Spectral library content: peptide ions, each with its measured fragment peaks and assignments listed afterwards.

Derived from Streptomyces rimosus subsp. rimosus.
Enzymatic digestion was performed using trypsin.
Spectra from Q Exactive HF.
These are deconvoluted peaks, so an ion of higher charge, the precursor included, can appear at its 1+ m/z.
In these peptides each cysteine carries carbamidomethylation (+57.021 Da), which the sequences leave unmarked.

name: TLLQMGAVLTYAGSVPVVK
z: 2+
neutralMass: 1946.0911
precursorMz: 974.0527
mz: [147.113,169.134,175.120,187.145,197.129,213.088,215.140,242.150,246.181,260.107,277.118,296.198,310.213,328.224,342.145,343.146,343.199,345.250,355.235,360.155,371.139,378.166,388.166,438.271,442.307,456.228,456.285,470.207,474.240,494.298,541.372,561.264,569.314,587.325,626.335,628.407,656.341,674.353,683.343,685.427,697.370,715.383,756.467,773.422,775.434,796.439,814.452,901.485,919.528,945.540,1020.573,1032.521,1131.604,1133.659,1175.599,1232.730,1244.689,1246.641,1303.766,1345.703,1360.787,1456.769,1491.828,1619.883]
intensity: [38,41,61,266,112,46,403,231,134,69,41,108,39,124,42,46,39,69,49,125,68,67,36,37,999,37,115,59,41,37,80,41,63,95,38,46,39,68,36,191,105,88,181,44,43,52,74,44,182,72,325,42,120,421,67,208,44,73,96,51,332,447,227,50]
label: ["y1",null,null,"a2","b2-H2O",null,"b2","LQ internal","y2","QM internal",null,"VPV internal","b3-H2O","b3",null,null,null,"y3","LLQ internal",null,null,null,"QMGA internal","b4-H2O","y4",null,"b4",null,null,null,"y5",null,"b5-H2O","b5","b6-H2O","y6",null,null,null,"y7","b7-H2O","b7","y8",null,null,"b8-H2O","b8",null,"y9",null,"y10",null,null,"y11",null,"y12",null,null,"y13",null,"y14",null,"y15","y16"]
Est. probability: 99%

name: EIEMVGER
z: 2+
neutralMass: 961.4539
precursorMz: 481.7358
mz: [70.066,72.082,74.061,84.045,84.082,86.097,87.056,101.072,102.056,104.053,110.072,112.088,115.087,120.081,129.066,129.103,130.087,131.118,136.076,143.082,143.118,147.113,157.134,158.092,159.093,171.077,175.119,183.114,183.150,185.165,187.072,191.087,197.129,199.181,211.144,215.140,216.098,225.124,242.150,243.133,255.146,261.091,288.203,317.218,344.157,354.168,361.184,377.223,422.281,433.764,450.752,460.252,465.283,591.293,601.365,625.379,702.327,720.338,721.329,734.362,748.435,753.440,848.422,866.524]
intensity: [594,436,59,124,131,999,49,67,306,206,420,76,82,133,82,139,76,84,97,98,40,137,51,74,77,98,549,42,204,47,46,55,367,41,43,546,43,171,58,71,53,53,43,55,62,241,515,56,51,52,55,335,89,318,43,40,104,352,188,64,49,189,40,59]
label: [null,"immonium V",null,"immonium E-H2O",null,"immonium L/I",null,null,"a1","immonium M",null,"immonium R-NH3",null,null,null,null,null,null,null,null,null,null,null,"y1-NH3",null,null,"y1",null,null,null,"GE internal",null,null,null,null,"a2",null,"b2-H2O",null,"b2",null,"EM internal",null,null,"y3-NH3","b3-H2O","y3",null,null,null,null,"y4",null,"y5",null,null,"y6-H2O","y6",null,null,null,null,null,null]
Est. probability: 99%

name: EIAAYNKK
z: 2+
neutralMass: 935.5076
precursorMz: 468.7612
mz: [66.846,70.066,72.081,74.061,84.045,84.082,86.097,87.056,102.056,106.045,110.072,112.087,115.087,129.066,129.103,130.087,136.076,143.082,147.113,157.097,158.093,170.118,173.129,175.120,189.087,191.081,197.129,205.101,207.114,209.093,215.140,225.123,226.119,235.108,243.143,257.198,268.167,275.209,276.662,278.115,296.161,306.145,314.173,349.151,367.196,372.225,388.896,389.187,389.253,405.228,406.208,420.188,451.265,459.758,531.259,535.290,552.317,566.296,606.325,623.353,676.377,677.364,694.390,807.474]
intensity: [30,85,33,27,62,189,336,18,107,22,77,22,111,133,284,54,142,85,103,22,18,30,18,83,17,40,526,21,39,22,999,93,117,26,157,29,40,157,27,71,224,41,22,28,38,38,21,35,174,39,47,27,19,156,21,27,289,29,18,353,20,41,739,21]
label: [null,null,null,null,"immonium E-H2O","immonium K-NH3","immonium L/I","immonium N","a1",null,null,null,"AA-CO internal",null,"y1-H2O","y1-NH3","immonium Y","AA internal","y1",null,null,null,null,null,null,null,null,null,"AY-CO internal",null,"a2","b2-H2O",null,"AY internal",null,"y2-H2O",null,"y2","y4(2+)","YN internal","b3-H2O","AAY internal","b3","AYN internal","b4-H2O","y3-NH3",null,null,"y3",null,"YNK internal","AAYN internal",null,"prec-H2O(2+)",null,"y4-NH3","y4",null,"y5-NH3","y5",null,"y6-NH3","y6","y7"]
Est. probability: 99%